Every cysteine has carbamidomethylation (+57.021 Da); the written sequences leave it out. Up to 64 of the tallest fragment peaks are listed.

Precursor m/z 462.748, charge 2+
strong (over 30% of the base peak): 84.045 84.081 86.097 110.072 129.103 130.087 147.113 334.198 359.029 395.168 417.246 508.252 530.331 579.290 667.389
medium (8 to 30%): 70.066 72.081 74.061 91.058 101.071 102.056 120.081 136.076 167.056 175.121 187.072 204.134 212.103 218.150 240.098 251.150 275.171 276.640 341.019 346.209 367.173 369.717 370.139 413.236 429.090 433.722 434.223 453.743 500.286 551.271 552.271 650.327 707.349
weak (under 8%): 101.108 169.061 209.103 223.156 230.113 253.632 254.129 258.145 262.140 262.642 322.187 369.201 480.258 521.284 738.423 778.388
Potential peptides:
- (+27.99)-ASAHLAAGAK	75%
- AS(+27.99)AHLAAGAK	15%
From protein: Glyceraldehyde-3-phosphate dehydrogenase (gap, D8DZJ1)
Taxon: Segatella baroniae
Neutral mass: 923.481 Da
Marked peaks (top candidate):
  147.11 y1
  218.15 y2
  275.17 y3
  346.21 y4
  417.25 y5
  530.33 y6
  667.39 y7
  334.20 y7^2+
  738.42 y8
  369.72 y8^2+
  413.24 y9^2+
  187.07 b2
  395.17 b4
  508.25 b5
  579.29 b6
  650.33 b7
  707.35 b8
  778.39 b9
  129.10 y1-H2O
  130.09 y1-NH3
  258.15 y3-NH3
  169.06 b2-H2O
  240.10 b3-H2O
  230.11 a3
  367.17 a4
  480.26 a5
  453.74 prec-H2O^2+
  209.10 AH internal
  223.16 HL-CO internal
  251.15 HL internal
  322.19 AHL internal
  84.08 immonium K-NH3
  86.10 immonium L/I
  101.11 immonium K
  110.07 immonium H

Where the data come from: Material from Segatella baroniae B14 was analysed. Protein extraction, SDS-PAGE, in-gel tryptic digest, STAGE tips; nano-LC (C18, 110 min gradient) on Q Exactive HF-X, label-free quantification with MaxQuant. Experimental condition: strain: B14; material: cells; medium: M2-B. Digest: trypsin. Peptides were fragmented with HCD.